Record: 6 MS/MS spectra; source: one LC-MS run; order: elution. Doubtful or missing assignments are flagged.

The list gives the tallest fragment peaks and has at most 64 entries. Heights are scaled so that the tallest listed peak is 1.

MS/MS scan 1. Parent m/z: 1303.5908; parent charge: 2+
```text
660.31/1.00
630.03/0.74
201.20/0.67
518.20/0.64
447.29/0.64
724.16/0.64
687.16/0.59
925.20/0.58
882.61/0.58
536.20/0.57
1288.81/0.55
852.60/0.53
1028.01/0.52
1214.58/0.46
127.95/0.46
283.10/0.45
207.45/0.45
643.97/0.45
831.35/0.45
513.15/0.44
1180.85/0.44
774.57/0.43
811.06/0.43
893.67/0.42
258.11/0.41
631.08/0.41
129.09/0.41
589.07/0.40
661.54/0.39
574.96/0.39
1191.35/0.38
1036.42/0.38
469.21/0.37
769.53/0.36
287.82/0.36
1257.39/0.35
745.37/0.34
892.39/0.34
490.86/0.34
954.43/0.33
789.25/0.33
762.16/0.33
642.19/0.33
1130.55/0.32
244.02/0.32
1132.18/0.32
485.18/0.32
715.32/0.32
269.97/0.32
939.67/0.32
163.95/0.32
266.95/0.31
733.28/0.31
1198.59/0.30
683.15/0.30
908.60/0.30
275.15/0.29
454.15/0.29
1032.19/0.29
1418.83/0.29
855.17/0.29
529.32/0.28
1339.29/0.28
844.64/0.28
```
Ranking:
1. AAEAGETGAATSATEGDNNNNAAAGDKK, probability 0.90
Monoisotopic mass: 2605.1488 Da
Intensity explained: 22%
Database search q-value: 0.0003
Organism: Saccharomyces cerevisiae
Order not fixed by the main ion series: A1-E6, A10-N20, G25-D26
Peak assignments:
mz,ion
244.02,a3
275.15,y2
447.29,y4
518.20,y5
529.32,b6
589.07,y6
630.03,b7
660.31,y7
687.16,b8
774.57,y8
925.20,y19^2+

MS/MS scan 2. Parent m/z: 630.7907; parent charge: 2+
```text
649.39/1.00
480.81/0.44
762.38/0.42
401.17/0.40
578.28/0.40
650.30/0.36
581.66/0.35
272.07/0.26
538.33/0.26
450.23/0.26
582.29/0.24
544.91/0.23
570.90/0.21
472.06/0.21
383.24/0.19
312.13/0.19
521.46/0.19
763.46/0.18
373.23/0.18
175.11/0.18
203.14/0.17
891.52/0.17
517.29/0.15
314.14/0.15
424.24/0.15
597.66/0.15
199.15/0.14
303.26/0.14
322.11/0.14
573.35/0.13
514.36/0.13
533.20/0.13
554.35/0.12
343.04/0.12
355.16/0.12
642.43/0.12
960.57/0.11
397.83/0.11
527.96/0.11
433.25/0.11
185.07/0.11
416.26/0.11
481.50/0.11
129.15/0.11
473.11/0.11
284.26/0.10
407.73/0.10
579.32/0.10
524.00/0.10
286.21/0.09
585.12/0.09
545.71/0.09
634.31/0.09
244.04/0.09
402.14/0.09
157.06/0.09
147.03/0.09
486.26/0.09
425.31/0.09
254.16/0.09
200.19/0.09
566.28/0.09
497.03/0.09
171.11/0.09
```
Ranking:
1. SDS(ph)EIAQFRK, probability 0.99
Monoisotopic mass: 1259.5547 Da
Intensity explained: 49%
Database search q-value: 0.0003
Organism: Saccharomyces cerevisiae
Order not fixed by the main ion series: S1-D2
Peak assignments:
mz,ion
147.03,y1
175.11,a2
185.07,b2-18
203.14,b2
272.07,b3-98
286.21,y2-17
303.26,y2
401.17,b4-98
402.14,b4-98 M+1
433.25,y3-17
450.23,y3
480.81,y8-98^2+
578.28,y4
579.32,y4 M+1
581.66,parent-98^2+
649.39,y5
650.30,y5 M+1
762.38,y6
763.46,y6 M+1
891.52,y7
960.57,y8-98

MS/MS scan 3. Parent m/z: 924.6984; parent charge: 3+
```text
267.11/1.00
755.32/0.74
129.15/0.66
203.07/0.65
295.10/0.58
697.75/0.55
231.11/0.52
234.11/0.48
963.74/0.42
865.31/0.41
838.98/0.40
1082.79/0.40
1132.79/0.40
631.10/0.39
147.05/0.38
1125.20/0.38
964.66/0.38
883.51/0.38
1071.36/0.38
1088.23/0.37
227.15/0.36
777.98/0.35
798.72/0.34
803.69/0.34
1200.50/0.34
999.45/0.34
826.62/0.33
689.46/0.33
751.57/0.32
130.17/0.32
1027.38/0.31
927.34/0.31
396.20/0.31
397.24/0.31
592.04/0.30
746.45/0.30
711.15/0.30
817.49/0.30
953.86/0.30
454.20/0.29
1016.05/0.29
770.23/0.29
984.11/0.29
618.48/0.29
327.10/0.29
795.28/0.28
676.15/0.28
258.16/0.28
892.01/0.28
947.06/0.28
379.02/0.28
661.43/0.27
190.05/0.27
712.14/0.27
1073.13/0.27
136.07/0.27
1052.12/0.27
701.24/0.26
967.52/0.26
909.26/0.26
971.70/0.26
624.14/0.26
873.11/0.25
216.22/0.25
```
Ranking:
1. M(ox)FTS(ph)TS(ph)PRNSSSLDSDHDAYYSK, probability 0.15
2. M(ox)FTSTS(ph)PRNSS(ph)SLDSDHDAYYSK, probability 0.10
3. M(ox)FTST(ph)S(ph)PRNSSSLDSDHDAYYSK, probability 0.10
4. M(ox)FTSTS(ph)PRNS(ph)SSLDSDHDAYYSK, probability 0.10
Peak assignments for the first candidate:
mz,ion
136.07,imm(Y)
147.05,y1
234.11,y2
267.11,a2
295.10,b2
396.20,b3
701.24,y12^2+
746.45,y6
795.28,b14-98^2+
838.98,b15-98^2+
883.51,y7
892.01,parent-98^3+
971.70,y17^2+
1071.36,b18^2+
1200.50,y10

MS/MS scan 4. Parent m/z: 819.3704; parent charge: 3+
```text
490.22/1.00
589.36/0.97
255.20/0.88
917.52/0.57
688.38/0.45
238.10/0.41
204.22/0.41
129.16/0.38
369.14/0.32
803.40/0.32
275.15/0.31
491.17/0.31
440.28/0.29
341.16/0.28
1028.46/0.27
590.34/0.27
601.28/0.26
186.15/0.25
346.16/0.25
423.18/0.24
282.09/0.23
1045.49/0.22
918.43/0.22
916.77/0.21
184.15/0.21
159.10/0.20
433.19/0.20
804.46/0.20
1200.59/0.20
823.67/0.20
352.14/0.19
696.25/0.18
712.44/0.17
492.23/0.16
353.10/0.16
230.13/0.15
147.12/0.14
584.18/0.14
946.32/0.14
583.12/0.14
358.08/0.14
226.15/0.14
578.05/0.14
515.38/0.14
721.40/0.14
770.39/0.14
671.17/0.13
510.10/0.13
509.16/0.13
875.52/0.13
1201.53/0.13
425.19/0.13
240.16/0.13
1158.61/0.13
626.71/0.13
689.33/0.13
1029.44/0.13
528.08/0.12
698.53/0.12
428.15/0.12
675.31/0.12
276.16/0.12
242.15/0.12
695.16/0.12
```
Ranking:
1. S(ph)NANASWKDDELQNDVVGSAAGK, probability 0.99
Monoisotopic mass: 2455.0653 Da
Intensity explained: 59%
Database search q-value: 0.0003
Organism: Saccharomyces cerevisiae
Order not fixed by the main ion series: S1-N2, A3-S6, K8-E11
Peak assignments:
mz,ion
129.16,y1-18
147.12,y1
159.10,imm(W)
184.15,b2-98
186.15,y2-18
204.22,y2
275.15,y3
282.09,b2
346.16,y4
369.14,b4-98
433.19,y5
490.22,y6
491.17,y6 M+1
510.10,a5
589.36,y7
590.34,y7 M+1
688.38,y8
689.33,y8 M+1
721.40,b13-98^2+
770.39,b13^2+
803.40,y9
804.46,y9 M+1
823.67,y16^2+
916.77,y17^2+
917.52,y10
918.43,y10 M+1
1028.46,y11-17
1029.44,y11-17 M+1
1045.49,y11
1158.61,y12

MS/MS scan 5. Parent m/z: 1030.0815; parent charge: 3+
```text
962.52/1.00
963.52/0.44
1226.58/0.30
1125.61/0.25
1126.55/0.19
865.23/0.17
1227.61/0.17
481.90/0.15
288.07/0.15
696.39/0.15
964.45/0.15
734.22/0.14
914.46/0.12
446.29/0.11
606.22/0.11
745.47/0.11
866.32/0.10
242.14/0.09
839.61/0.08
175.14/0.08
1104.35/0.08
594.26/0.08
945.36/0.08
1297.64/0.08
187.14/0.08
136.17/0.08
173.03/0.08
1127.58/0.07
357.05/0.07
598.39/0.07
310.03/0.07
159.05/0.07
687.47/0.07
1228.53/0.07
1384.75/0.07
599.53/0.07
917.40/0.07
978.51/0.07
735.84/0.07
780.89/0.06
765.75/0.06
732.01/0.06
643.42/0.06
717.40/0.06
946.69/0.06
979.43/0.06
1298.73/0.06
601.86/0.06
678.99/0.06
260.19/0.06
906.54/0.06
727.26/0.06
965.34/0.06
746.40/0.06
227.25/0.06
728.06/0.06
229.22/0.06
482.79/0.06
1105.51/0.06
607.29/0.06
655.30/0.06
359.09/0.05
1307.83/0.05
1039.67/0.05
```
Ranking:
1. M(ox)S(ph)DEEHTFETADAGSSATYPMQC(cam)SALR, probability 0.50
2. M(ox)SDEEHT(ph)FETADAGSSATYPMQC(cam)SALR, probability 0.35
3. M(ox)SDEEHTFET(ph)ADAGSSATYPMQC(cam)SALR, probability 0.05
Organism: Saccharomyces cerevisiae
Peak assignments for the first candidate:
mz,ion
136.17,imm(Y)
175.14,y1
288.07,y2
446.29,y4
481.90,y8^2+
601.86,b9^2+
606.22,y5
607.29,y5 M+1
696.39,b12-98^2+
717.40,y6-17
727.26,b6-98
732.01,b13-98^2+
734.22,y6
745.47,b12^2+
780.89,b13^2+
865.23,y7
866.32,y7 M+1
945.36,y8-17
962.52,y8
963.52,y8 M+1
1104.35,b9-98
1105.51,b9-98 M+1
1125.61,y9
1126.55,y9 M+1
1226.58,y10
1227.61,y10 M+1
1297.64,y11
1298.73,y11 M+1
1384.75,y12

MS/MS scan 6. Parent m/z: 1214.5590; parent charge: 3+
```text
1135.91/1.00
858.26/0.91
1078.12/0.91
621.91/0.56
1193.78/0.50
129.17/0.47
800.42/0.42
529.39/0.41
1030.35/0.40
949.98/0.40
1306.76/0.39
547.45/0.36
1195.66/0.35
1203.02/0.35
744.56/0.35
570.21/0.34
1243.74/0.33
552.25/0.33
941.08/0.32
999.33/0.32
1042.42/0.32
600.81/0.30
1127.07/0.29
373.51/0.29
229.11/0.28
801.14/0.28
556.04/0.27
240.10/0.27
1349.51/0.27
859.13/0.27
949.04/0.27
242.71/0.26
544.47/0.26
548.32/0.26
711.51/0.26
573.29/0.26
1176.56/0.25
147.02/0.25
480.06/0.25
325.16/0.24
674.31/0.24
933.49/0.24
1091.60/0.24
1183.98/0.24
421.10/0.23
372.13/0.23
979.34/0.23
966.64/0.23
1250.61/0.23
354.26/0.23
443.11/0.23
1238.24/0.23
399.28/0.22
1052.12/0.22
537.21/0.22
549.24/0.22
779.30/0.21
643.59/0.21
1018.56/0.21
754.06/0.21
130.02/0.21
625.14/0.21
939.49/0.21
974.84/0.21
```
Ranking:
1. KMTEAGSLDLIDDAGENS(ph)DLEDRIDNSLPGSQR, probability 0.90
Monoisotopic mass: 3640.6200 Da
Intensity explained: 24%
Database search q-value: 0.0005
Organism: Saccharomyces cerevisiae
Order not fixed by the main ion series: K1-D9, L10-D13, G15-D22, R23-D25, S27-L28, P29-R33
Peak assignments:
mz,ion
372.13,y3-18
544.47,y5
621.91,y11^2+
744.56,y7
800.42,b8-18 or y14^2+
858.26,y8
859.13,y8 M+1
933.49,b9
1018.56,a10
1078.12,y20-98^2+ or b20^2+
1091.60,y19^2+
1127.07,y20^2+

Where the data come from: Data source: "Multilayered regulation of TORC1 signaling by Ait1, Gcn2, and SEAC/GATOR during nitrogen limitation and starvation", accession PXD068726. Species sampled: Saccharomyces cerevisiae. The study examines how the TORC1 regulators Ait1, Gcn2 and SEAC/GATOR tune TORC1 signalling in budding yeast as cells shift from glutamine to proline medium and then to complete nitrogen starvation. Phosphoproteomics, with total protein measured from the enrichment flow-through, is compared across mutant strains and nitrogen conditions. Enzyme used for proteolysis: trypsin. For these measurements the instrument was Orbitrap Fusion Lumos. Low-resolution MS/MS; allow 0.5 m/z on fragment masses.